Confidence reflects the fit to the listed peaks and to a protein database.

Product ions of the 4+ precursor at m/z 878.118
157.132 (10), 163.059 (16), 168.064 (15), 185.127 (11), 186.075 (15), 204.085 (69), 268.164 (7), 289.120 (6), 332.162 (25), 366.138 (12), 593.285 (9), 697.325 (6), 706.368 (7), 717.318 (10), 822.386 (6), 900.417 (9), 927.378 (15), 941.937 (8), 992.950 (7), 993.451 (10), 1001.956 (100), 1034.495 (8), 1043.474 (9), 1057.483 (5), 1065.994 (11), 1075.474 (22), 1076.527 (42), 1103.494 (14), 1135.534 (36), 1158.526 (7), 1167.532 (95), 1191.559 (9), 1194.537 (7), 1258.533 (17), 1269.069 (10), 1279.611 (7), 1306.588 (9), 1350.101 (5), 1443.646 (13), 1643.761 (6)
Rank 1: ALM(+15.99)PFDSLHDDPC(+57.02)LLTN(+1378.48)R
Probability: 0.90
Chemical formula: C143H229N27O70S2
Theoretical neutral mass: 3508.4631 Da
Backbone bonds with an ion: 3 of 17
From protein: Myeloperoxidase (Mpo, P11247)
Observed mass: 3508.443 Da
Explained peaks: 157.132 [a2], 168.064 [oxonium HexNAc-2H2O], 185.127 [b2], 186.075 [oxonium HexNAc-H2O], 204.085 [oxonium HexNAc], 268.164 [b3-CH4SO], 332.162 [b3], 366.138 [oxonium HexHexNAc], 697.325 [internal PFDSLH], 900.417 [y15(2+)], 1065.994 [Y0(2+)], 1167.532 [Y1(2+)], 1194.537 [b11-CH4SO], 1258.533 [b11], 1269.069 [Y2(2+)], 1350.101 [Y3(2+)]

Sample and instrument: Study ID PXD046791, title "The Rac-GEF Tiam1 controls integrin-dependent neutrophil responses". The sample was prepared from Mus musculus. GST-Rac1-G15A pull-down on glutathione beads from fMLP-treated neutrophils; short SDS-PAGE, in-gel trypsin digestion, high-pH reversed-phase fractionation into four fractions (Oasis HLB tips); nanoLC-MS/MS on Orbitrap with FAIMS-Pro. Recorded for this sample: material: neutrophils; treatment: fMLP; bait GST-Rac1-G15A; extract: GST-Rac1-G15A pull-down, high-pH reversed-phase fractions. Protease used: trypsin. Tandem mass spectra were obtained on Orbitrap Fusion Lumos by means of HCD fragmentation.